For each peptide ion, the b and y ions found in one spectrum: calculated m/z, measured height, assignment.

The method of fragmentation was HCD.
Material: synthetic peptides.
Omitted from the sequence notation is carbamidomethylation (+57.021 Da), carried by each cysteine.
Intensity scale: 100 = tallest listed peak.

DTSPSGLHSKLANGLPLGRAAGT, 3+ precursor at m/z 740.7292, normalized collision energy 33
120.066  8 (y1)
217.082  10 (b2)
371.714  29 (y8²⁺)
532.284  18 (y6)
562.291  2 (b11²⁺)
645.368  13 (y7)
713.412  4 (y15²⁺)
742.421  100 (y8)
781.942  3 (y16²⁺)
795.363  3 (b8)
855.505  3 (y9)
866.995  3 (y18²⁺)
910.510  3 (y19²⁺)
912.526  15 (y10)
959.037  12 (y20²⁺)
1002.553  2 (y21²⁺)
1010.490  3 (b10)
1026.569  6 (y11)
1097.606  5 (y12)
1210.690  3 (y13)

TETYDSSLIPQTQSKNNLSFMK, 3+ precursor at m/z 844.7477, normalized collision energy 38
147.113  23 (y1)
231.098  100 (b2)
278.153  25 (y2)
332.145  25 (b3)
425.222  9 (y3)
512.254  21 (y4)
625.338  6 (y5)
713.361  4 (y12²⁺)
739.381  9 (y6)
761.888  23 (y13²⁺)
818.430  5 (y14²⁺)
853.424  16 (y7)
981.519  9 (y8)
1068.551  22 (y9)
1151.573  5 (y20²⁺)
1196.609  8 (y10)
1297.657  15 (y11)
1522.768  39 (y13)

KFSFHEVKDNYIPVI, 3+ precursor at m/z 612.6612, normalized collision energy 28
132.102  36 (y1)
231.170  11 (y2)
276.171  2 (b2)
324.169  2 (b5²⁺)
328.223  81 (y3)
363.203  1 (b3)
388.690  2 (b6²⁺)
438.224  1 (b7²⁺)
441.307  1 (y4)
502.272  3 (b8²⁺)
510.271  4 (b4)
616.807  6 (b10²⁺)
647.330  9 (b5)
698.338  44 (b11²⁺)
754.880  100 (b12²⁺)
776.373  6 (b6)
803.407  9 (b13²⁺)
852.941  23 (b14²⁺)
854.441  4 (y14²⁺)
875.441  13 (b7)
1003.536  3 (b8)

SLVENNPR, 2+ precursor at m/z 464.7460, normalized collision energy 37
175.119  7 (y1)
201.123  73 (b2)
272.172  29 (y2)
300.192  3 (b3)
315.154  1 (y5²⁺)
364.688  1 (y6²⁺)
386.215  8 (y3)
500.258  57 (y4)
629.300  88 (y5)
728.369  100 (y6)
841.453  1 (y7)

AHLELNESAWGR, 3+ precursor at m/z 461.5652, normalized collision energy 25
175.119  11 (y1)
209.103  24 (b2)
209.614  5 (y3²⁺)
232.140  37 (y2)
245.132  9 (y4²⁺)
288.648  3 (y5²⁺)
322.187  13 (b3)
339.682  4 (b6²⁺)
404.203  6 (b7²⁺)
418.220  100 (y3)
447.719  4 (b8²⁺)
451.230  37 (b4)
489.257  89 (y4)
564.314  32 (b5)
576.278  65 (b10²⁺)
576.289  65 (y5)
678.357  39 (b6)
705.331  19 (y6)
807.400  23 (b7)